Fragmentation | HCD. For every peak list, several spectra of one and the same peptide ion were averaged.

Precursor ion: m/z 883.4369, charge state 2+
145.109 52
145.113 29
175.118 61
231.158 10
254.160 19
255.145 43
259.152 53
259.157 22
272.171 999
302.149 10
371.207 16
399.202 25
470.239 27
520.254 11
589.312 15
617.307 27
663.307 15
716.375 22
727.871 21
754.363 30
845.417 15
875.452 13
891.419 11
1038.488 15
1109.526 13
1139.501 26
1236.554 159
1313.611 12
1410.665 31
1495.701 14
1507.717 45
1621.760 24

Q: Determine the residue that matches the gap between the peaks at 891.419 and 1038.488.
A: Gap 147.069: phenylalanine (F), residue mass 147.068.

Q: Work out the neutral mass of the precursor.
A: Result 1764.859 Da; calc: (m/z − 1.00728) × 2.

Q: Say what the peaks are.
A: 272.171: y2; 175.118: y1; 259.152: b1; 145.109: tag ion; 1507.717: y13; 255.145: y2-NH3; 1410.665: y12; 754.363: y13++; 470.239: internal-PPGFA; 617.307: internal-PPGFAF; 399.202: internal-PPGF; 254.160: y2-H2O; 1038.488: y8; 663.307: y5; 875.452: b7; 1109.526: y9; 1313.611: y11; 520.254: internal-PGFAF; 891.419: y7; 231.158: a1; 302.149: internal-PGF

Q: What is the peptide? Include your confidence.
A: [+144.1021]-NPPGFAFVEFEDPR (0.99)

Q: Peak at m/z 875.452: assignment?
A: mz=875.452; ion=b7; description=the first 7 residues (NPPGFAF), charge 1+

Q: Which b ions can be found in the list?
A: b1 and b7.

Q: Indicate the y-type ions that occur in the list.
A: y1, y2, y5, y7, y8, y9, y11, y12 and y13.